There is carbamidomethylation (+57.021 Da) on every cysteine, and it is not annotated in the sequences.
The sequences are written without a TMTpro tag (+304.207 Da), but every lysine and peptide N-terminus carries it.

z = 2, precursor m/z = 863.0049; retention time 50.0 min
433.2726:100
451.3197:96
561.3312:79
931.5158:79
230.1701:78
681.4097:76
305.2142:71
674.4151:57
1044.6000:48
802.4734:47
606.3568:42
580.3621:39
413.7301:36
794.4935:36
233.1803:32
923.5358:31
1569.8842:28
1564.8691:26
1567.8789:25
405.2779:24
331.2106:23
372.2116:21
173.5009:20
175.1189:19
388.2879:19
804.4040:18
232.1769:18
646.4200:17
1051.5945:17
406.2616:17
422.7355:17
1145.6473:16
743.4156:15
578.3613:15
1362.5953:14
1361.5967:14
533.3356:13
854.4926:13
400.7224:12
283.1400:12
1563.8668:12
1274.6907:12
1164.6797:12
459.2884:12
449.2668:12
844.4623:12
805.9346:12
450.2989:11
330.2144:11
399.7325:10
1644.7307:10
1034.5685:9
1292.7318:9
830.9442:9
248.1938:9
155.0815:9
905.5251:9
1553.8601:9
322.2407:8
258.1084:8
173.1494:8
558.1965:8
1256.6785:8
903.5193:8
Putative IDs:
1. QQLQEITEK, near certain
Mods: only the fixed ones | Theoretical neutral mass: 1723.9965 Da | Precursor error: -0.8 ppm | Cleavages seen: 8 of 8 | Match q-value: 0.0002 | Organism: Rattus norvegicus | Neutral mass: 1723.995 Da
Annotation:
258.11: internal-QE
305.21: cleaved tag
405.28: a1+
433.27: b1+
451.32: y1+
533.34: a2+
561.33: b2+
580.36: y2+
646.42: a3+
674.42: b3+
681.41: y3+
794.49: y4+
802.47: b4+
854.49: p-NH3++
903.52: a5+
905.53: y5-H2O+
923.54: y5+
931.52: b5+
1034.57: y6-NH3+
1044.60: b6+
1051.59: y6+
1145.65: b7+
1164.68: y7+
1256.68: b8-H2O+
1274.69: b8+
1292.73: y8+

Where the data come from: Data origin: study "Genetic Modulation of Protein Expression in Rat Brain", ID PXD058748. The sample originates from Rattus norvegicus. Sample details: material: whole brain. Digest: trypsin. Precursors were fragmented using HCD; instrument: Orbitrap Fusion.